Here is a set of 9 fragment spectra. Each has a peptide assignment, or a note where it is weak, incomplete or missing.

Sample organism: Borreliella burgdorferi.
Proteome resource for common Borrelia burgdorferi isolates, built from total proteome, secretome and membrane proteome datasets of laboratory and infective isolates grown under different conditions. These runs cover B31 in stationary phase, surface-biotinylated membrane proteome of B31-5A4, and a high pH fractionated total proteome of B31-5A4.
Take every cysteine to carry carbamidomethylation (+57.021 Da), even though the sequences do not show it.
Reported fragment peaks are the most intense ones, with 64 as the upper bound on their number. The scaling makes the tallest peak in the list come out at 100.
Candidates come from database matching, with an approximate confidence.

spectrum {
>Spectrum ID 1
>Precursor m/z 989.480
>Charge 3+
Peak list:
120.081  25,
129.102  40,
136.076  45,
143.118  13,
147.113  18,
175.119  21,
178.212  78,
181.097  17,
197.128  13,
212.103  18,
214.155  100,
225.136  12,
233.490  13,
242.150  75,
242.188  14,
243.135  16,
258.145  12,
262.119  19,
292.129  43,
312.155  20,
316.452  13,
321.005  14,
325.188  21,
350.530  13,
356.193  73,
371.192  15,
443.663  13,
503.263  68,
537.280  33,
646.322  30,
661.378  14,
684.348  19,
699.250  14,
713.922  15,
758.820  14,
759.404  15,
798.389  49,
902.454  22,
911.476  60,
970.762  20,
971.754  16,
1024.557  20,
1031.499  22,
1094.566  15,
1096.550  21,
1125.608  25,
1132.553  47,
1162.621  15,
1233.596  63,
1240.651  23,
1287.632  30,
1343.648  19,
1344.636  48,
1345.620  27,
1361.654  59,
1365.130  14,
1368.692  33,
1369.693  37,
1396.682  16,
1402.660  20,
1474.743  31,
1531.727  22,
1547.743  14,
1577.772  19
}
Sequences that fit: no reliable match

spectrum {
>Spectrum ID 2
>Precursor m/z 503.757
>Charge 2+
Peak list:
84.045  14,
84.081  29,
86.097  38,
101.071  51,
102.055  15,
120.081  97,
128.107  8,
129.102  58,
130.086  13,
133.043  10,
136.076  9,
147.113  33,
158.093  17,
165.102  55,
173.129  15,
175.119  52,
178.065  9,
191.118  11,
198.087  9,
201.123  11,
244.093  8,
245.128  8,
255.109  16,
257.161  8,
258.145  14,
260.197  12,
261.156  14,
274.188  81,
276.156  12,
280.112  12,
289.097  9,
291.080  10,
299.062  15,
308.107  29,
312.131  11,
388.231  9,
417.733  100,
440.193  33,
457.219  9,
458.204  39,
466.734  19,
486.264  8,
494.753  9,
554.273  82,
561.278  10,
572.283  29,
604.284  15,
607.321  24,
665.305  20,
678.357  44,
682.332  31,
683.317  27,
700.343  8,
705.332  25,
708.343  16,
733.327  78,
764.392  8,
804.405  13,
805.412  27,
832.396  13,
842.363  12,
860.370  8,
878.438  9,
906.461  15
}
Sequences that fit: unknown

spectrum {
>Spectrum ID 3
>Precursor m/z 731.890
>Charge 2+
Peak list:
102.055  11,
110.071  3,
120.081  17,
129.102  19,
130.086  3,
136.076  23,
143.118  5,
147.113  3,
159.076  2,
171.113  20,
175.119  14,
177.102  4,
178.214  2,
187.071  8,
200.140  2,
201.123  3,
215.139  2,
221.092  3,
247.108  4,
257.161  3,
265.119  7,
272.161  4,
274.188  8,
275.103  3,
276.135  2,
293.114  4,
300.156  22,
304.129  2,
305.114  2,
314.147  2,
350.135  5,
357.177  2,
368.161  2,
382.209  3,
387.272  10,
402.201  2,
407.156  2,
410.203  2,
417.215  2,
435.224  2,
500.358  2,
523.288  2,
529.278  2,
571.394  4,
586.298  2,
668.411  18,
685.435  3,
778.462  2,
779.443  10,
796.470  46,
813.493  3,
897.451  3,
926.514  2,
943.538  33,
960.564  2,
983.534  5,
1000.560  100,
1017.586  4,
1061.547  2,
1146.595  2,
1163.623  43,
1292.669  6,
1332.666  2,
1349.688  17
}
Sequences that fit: no peptide assigned

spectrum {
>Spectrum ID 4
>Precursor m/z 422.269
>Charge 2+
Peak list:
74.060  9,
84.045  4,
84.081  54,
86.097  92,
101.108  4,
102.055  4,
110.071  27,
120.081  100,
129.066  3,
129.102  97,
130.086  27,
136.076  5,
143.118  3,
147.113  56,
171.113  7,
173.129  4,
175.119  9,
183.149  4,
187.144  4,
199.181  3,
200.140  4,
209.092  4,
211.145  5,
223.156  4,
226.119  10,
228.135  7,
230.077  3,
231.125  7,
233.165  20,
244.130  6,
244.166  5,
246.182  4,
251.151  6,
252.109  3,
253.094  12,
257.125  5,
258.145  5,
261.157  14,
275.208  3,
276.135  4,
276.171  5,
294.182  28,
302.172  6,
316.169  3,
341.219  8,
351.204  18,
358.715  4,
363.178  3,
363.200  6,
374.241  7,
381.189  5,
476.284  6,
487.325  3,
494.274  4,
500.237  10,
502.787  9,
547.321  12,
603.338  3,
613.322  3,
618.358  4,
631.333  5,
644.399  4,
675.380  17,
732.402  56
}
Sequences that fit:
1) KN[+0.9840]IQIVK, probability 99%
Ions assigned: {"84.05": "imm Q-NH3", "84.08": "imm K-NH3", "86.10": "imm L/I", "101.11": "a(1)", "129.10": "y(1)-H2O", "130.09": "y(1)-NH3", "147.11": "y(1)", "226.12": "b(2)-H2O", "244.13": "b(2)", "244.17": "y(4)++", "246.18": "y(2)", "341.22": "int QIV", "487.33": "y(4)"}

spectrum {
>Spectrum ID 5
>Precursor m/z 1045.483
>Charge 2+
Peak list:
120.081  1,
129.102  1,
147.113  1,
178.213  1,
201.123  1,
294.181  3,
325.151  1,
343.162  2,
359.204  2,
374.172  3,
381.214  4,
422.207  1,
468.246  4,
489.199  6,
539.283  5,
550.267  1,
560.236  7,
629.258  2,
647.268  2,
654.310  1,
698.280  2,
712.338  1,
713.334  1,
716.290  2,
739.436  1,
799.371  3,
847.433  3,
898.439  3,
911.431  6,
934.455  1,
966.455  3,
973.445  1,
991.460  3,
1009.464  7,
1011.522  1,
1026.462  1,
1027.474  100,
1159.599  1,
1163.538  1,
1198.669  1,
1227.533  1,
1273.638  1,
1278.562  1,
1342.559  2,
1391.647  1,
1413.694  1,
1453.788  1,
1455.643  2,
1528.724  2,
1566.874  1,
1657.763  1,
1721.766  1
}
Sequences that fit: none found

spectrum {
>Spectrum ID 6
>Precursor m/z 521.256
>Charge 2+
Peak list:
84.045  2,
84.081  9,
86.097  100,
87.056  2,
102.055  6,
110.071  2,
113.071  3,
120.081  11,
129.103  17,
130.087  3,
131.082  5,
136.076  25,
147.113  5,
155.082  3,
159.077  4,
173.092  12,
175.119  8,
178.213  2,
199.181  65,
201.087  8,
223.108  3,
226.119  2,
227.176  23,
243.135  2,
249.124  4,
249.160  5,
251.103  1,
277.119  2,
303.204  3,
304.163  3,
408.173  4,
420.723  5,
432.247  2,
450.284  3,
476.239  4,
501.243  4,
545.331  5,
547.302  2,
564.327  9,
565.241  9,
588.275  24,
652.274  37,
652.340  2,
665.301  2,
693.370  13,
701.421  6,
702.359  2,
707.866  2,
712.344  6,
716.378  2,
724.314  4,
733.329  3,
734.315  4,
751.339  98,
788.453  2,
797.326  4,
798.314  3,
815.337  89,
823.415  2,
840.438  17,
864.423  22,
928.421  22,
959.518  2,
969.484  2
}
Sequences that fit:
1) ILYSNM[+15.9949]ER, probability 99%
Ions assigned: {"84.05": "imm E-H2O", "86.10": "imm L/I", "87.06": "imm N", "102.06": "imm E", "136.08": "imm Y", "175.12": "y(1)", "199.18": "a(2)", "223.11": "int YS-CO", "227.18": "b(2)", "251.10": "int YS", "304.16": "y(2)", "408.17": "y(6)++", "501.24": "y(4)-CH4SO", "565.24": "y(4)", "588.28": "y(5)-CH4SO", "652.27": "y(5)", "751.34": "y(6)-CH4SO", "797.33": "y(6)-H2O", "798.31": "y(6)-NH3", "815.34": "y(6)", "864.42": "y(7)-CH4SO", "928.42": "y(7)"}

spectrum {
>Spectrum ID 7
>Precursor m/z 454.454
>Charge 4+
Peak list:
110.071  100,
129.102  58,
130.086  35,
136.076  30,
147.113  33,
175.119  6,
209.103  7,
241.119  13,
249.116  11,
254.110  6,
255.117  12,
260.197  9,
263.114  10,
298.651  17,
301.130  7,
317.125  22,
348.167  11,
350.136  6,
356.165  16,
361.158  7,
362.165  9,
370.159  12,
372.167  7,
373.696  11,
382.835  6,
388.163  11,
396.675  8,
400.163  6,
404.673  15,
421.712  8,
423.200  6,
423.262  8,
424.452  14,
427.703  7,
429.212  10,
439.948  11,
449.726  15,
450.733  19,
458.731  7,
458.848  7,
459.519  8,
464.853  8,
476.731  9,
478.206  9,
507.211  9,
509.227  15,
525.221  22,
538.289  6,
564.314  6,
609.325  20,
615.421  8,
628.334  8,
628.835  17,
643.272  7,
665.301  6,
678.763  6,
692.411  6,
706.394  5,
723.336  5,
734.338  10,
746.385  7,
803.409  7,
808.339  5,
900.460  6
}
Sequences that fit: no confident match

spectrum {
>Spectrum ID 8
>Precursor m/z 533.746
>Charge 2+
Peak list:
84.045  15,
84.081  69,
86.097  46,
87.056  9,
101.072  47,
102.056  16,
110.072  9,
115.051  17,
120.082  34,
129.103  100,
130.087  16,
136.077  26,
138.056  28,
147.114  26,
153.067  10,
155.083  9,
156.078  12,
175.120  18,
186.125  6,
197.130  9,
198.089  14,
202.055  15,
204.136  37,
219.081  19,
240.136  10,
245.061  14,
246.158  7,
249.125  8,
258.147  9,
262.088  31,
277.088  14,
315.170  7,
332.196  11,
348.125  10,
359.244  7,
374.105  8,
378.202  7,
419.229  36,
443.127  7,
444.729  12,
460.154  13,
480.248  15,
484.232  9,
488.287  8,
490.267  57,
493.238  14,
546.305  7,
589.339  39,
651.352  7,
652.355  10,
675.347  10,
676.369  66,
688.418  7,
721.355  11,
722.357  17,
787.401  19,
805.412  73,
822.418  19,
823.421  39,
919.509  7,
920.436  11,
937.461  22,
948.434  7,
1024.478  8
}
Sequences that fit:
1) [+42.0106]-AM[+15.9949]ESVASQGK at M+1, probability 90%
Ions assigned: {"84.05": "imm E-H2O", "84.08": "imm K-NH3", "101.07": "imm Q", "102.06": "imm E", "129.10": "y(1)-H2O", "130.09": "y(1)-NH3", "147.11": "y(1)", "186.13": "y(2)-H2O", "204.14": "y(2)", "240.14": "int SVA-H2O", "258.15": "int SVA", "315.17": "y(3)-NH3", "332.20": "y(3)", "419.23": "y(4)", "490.27": "y(5)", "589.34": "y(6)", "676.37": "y(7)", "787.40": "y(8)-H2O", "805.41": "y(8)"}

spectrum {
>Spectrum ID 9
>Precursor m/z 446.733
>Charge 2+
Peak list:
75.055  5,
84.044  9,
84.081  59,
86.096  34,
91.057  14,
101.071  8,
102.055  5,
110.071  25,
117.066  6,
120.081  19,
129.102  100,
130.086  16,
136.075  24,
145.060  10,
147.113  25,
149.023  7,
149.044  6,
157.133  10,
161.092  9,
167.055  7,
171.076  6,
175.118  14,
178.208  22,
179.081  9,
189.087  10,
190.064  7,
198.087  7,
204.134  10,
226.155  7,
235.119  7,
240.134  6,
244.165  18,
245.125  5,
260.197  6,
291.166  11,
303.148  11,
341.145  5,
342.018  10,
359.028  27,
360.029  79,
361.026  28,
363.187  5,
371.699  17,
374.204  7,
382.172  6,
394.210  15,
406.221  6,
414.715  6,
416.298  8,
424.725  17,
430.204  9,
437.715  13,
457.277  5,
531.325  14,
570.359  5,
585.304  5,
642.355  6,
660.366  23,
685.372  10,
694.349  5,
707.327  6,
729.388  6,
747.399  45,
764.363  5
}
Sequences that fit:
1) [+42.0106]-TSEDRIK at M+2, probability 90%
Ions assigned: {"84.04": "imm E-H2O", "84.08": "imm K-NH3", "86.10": "imm L/I", "102.06": "imm E", "129.10": "y(1)-H2O", "130.09": "y(1)-NH3", "147.11": "y(1)", "260.20": "y(2)", "374.20": "y(6)++", "416.30": "y(3)", "531.33": "y(4)", "642.36": "y(5)-H2O", "660.37": "y(5)", "729.39": "y(6)-H2O", "747.40": "y(6)"}